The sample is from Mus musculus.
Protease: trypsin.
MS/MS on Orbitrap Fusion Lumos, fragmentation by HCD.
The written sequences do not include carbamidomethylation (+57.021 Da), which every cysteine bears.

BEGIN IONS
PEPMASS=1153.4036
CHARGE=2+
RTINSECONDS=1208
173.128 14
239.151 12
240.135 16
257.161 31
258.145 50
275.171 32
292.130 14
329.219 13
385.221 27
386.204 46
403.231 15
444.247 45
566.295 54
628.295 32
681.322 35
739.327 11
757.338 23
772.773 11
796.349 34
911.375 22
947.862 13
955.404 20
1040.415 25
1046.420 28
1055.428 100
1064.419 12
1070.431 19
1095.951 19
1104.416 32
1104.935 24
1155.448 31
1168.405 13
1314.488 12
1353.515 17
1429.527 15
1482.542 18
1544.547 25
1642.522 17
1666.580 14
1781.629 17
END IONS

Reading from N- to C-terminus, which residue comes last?
Lysine, K.

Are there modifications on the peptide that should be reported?
Yes. The peptide carries the following: phosphorylation on S5 and phosphorylation on S8.

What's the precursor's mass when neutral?
2304.793 Da, obtained as 2 × (m/z − 1.00728).

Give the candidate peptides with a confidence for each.
1. KSLDS[Phospho]DES[Phospho]EDEDDDYQQK | 0.98

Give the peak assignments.
y(2) 275.171, y(3) 403.231, y(4) 566.295, y(5) 681.322, y(6) 796.349, y(7) 911.375, y(8) 1040.415, y(9) 1155.448, b(3) 329.219, b(4) 444.247, y(2)-18 257.161, y(2)-17 258.145, y(3)-18 385.221, y(3)-17 386.204, y(11)-98 1353.515, y(12)-98 1482.542, b(6)-98 628.295, b(7)-98 757.338, b(10)-98 1168.405, b(14)-98 1642.522, parent-98(2+) 1104.416, internal YQ 292.130